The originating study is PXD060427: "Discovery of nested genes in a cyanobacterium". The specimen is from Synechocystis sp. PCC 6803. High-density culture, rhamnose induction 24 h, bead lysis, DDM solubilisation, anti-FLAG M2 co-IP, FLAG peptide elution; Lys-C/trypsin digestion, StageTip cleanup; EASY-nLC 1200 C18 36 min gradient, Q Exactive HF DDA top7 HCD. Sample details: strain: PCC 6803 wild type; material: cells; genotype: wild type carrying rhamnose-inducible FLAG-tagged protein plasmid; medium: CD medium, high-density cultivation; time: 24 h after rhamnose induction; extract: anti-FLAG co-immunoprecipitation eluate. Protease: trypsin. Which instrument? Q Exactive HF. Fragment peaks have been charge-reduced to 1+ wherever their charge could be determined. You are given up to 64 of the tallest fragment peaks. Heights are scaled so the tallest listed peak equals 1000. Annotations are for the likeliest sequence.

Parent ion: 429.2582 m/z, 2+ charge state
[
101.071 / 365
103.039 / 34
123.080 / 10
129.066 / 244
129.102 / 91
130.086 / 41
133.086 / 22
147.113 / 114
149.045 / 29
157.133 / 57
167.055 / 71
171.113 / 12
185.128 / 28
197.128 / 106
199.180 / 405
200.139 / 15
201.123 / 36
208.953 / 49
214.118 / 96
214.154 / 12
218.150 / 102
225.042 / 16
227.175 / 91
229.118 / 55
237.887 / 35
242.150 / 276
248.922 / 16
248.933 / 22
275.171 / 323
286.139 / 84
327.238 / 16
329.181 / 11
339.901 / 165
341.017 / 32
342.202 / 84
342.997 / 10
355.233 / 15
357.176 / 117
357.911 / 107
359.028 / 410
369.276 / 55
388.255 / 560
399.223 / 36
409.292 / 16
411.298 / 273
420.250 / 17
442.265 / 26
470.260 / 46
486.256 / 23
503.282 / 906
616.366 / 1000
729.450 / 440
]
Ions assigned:
147.113,y(1)
218.150,y(2)
275.171,y(3)
388.255,y(4)
503.282,y(5)
616.366,y(6)
729.450,y(7)
129.066,b(2)
242.150,b(3)
355.233,b(4)
470.260,b(5)
129.102,y(1)-H2O
130.086,y(1)-NH3
200.139,y(2)-H2O
201.123,y(2)-NH3
486.256,y(5)-NH3
101.071,a(2)
214.154,a(3)
327.238,a(4)
442.265,a(5)
420.250,precursor-H2O²⁺
157.133,int AL-CO
171.113,int IG
185.128,int AL
199.180,int LI-CO
227.175,int LI
229.118,int ID
286.139,int DIG
342.202,int LID
357.176,int DIGA
399.223,int IDIG
Best match: GALIDIGAK, probability 99%
Chemical formula: C38H68N10O12 | Monoisotopic mass: 856.5018 Da | Precursor mass error: +0.0 ppm | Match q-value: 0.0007 | Taxon: Synechocystis sp. | Stretches of unproven order: G1-A2